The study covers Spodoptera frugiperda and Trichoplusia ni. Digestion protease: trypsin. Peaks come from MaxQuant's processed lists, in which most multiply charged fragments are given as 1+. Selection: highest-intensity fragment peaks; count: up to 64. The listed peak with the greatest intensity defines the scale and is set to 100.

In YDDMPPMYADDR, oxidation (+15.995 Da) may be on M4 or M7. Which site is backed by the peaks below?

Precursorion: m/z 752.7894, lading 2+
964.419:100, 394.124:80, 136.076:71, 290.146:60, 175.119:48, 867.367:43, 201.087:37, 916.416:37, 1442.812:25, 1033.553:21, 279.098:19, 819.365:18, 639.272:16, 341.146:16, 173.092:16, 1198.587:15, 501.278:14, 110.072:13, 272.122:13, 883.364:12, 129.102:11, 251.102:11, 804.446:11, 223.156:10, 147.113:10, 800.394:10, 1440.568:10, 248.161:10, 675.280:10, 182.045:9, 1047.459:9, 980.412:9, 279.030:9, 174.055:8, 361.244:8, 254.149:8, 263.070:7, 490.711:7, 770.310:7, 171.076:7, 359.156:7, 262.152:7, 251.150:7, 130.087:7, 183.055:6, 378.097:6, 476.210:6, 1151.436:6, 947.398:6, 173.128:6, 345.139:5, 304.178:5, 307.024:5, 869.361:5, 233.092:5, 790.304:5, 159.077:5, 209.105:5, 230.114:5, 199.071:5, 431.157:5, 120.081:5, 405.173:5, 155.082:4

y6 at 770.310, y7 at 867.367 and y8 at 964.419: consistent with M4, not with M7. The answer is M4, corresponding to YDDM[Oxidation]PPMYADDR.

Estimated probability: 0.98
What each peak is: 136.076 -> imm(Y), 175.119 -> y1, 251.102 -> a2, 263.070 -> DM[Oxidation] internal, 279.098 -> b2, 290.146 -> y2, 378.097 -> DDM[Oxidation] internal, 394.124 -> b3, 405.173 -> y3, 476.210 -> y4, 639.272 -> y5, 675.280 -> PPMYAD internal, 770.310 -> y6, 867.367 -> y7, 947.398 -> y8-NH3, 964.419 -> y8, 1047.459 -> y9-CH4SO, 1151.436 -> b10-CH4SO